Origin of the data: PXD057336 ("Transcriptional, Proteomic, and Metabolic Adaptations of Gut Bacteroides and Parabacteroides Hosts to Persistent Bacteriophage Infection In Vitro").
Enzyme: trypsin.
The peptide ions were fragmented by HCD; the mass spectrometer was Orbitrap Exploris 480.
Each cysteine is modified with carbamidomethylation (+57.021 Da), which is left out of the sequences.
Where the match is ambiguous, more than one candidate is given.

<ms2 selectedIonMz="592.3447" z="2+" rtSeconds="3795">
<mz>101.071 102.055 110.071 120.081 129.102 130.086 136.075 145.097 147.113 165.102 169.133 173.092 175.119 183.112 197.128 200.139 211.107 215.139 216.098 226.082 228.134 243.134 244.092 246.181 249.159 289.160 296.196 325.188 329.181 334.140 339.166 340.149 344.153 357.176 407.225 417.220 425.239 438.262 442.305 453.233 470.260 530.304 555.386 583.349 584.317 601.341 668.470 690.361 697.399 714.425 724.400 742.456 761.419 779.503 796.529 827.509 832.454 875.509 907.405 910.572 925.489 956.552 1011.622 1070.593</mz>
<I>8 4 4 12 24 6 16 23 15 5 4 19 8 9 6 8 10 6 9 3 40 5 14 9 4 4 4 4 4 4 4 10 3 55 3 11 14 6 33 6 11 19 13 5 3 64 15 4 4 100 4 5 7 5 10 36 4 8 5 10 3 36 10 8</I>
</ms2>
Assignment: LNEIIALQNR (confident, 99%)
Formula: C51H90N16O16
Matched intensity: 60%
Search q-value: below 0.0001
Observed mass: 1182.675 Da
Peak labels: y1 (175.119), y2 (289.160), y3 (417.220), y4 (530.304), y5 (601.341), y6 (714.425), y7 (827.509), y8 (956.552), y9 (1070.593), b2 (228.134), b3 (357.176), b4 (470.260), b5 (583.349), y5-NH3 (584.317), y6-NH3 (697.399), b2-NH3 (211.107), b3-H2O (339.166), b3-NH3 (340.149), b4-NH3 (453.233), a2 (200.139), a3 (329.181), int(EI-CO) (215.139), int(NE-CO) (216.098), int(NE-H2O) (226.082), int(EI) (243.134), int(NE) (244.092), imm Q (101.071), imm E (102.055)
Probably mixed in: TATNQLLPVVK [z=2] - y1 (147.113), b2 (173.092), y2 (246.181), y5 (555.386), y6 (668.470), y7 (796.529), y8 (910.572), y9 (1011.622)